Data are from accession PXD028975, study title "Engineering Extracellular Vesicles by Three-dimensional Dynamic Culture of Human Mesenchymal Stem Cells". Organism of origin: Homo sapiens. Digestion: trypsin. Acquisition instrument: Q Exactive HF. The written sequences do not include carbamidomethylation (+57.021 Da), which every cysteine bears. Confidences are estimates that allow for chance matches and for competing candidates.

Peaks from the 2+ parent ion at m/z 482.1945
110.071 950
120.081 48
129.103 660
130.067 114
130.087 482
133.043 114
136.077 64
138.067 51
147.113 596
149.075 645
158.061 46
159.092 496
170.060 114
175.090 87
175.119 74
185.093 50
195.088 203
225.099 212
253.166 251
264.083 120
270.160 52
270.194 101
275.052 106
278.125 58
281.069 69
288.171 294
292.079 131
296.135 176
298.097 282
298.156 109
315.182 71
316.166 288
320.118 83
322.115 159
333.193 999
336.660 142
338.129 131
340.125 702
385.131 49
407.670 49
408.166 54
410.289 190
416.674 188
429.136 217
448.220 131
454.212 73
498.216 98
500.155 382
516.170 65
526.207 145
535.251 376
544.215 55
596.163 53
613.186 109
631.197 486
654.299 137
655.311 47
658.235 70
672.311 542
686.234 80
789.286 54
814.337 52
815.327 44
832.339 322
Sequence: MCHSDWK (firm)
PTMs: only the fixed ones; Theoretical neutral mass: 962.3739 Da; Matched intensity: 72%; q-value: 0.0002; Source protein: Collagen alpha-1(I) chain (COL1A1, P02452); Residues whose order the peaks leave open: none
Fragment matches:
110.071	imm. H
129.103	y1-H2O
130.087	y1-NH3
133.043	imm. C(cam)
147.113	y1
159.092	imm. W
225.099	HS internal
264.083	a2
292.079	b2
298.097	CH internal
315.182	y2-H2O
316.166	y2-NH3
322.115	HSD-H2O internal
333.193	y2
336.660	y5 2+
340.125	HSD internal
385.131	CHS internal
407.670	y6-H2O 2+
416.674	y6 2+
429.136	b3
448.220	y3
500.155	CHSD internal
516.170	b4
526.207	HSDW internal
535.251	y4
613.186	b5-H2O
631.197	b5
654.299	y5-H2O
672.311	y5
814.337	y6-H2O
832.339	y6